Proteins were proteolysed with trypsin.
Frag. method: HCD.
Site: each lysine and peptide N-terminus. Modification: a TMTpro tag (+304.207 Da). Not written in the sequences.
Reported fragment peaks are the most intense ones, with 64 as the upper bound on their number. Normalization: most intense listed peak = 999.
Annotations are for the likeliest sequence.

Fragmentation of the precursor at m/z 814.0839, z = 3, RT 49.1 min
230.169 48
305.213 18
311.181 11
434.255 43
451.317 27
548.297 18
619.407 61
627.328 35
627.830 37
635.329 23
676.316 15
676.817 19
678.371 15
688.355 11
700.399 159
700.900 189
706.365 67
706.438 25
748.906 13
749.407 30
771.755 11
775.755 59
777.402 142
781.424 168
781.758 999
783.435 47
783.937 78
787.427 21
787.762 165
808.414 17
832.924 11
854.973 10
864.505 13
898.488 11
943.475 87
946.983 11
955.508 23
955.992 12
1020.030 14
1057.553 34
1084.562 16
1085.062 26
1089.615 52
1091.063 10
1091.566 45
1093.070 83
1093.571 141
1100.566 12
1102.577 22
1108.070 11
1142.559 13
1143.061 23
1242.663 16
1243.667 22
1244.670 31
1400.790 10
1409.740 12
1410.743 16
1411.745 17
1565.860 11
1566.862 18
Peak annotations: {"451.32": "y1 +K", "619.41": "y3 +PA", "706.44": "y4 +S", "864.51": "y6 +SA", "1089.62": "y8 +PQ", "700.40": "y11 2+ +PGR", "946.98": "y16 2+", "434.26": "b1 +E", "548.30": "b2 +N", "635.33": "b3 +S", "706.37": "b4 +A", "777.40": "b5 +A", "676.32": "b10 2+", "1565.86": "y13-H3PO4", "783.44": "y13-H3PO4 2+", "688.36": "b4-H2O", "943.48": "b7-H3PO4", "627.33": "b10-H3PO4 2+", "678.37": "a4", "749.41": "a5", "781.42": "parent-H3PO4 3+", "808.41": "parent-NH3 3+", "311.18": "internal-PGR", "305.21": "intact tag", "627.83": "b10-H3PO4 2+ iso1", "676.82": "b10 2+ iso1", "700.90": "y11 2+ iso1", "783.94": "y13-H3PO4 2+ iso1", "1566.86": "y13-H3PO4 iso1"}
Peptide call: ENSAAPS[+79.9663]PGRPQSASPAK [0.99]
Modifications: phosphorylation on S7
Formula: C88[13C]14H169N26[15N]4O36P
Intensity explained: 43%
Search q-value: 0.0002
Measured neutral mass: 2439.230 Da
Order not shown by the fragments: P6-S7, P8-R10, P11-Q12, S13-A14, P16-A17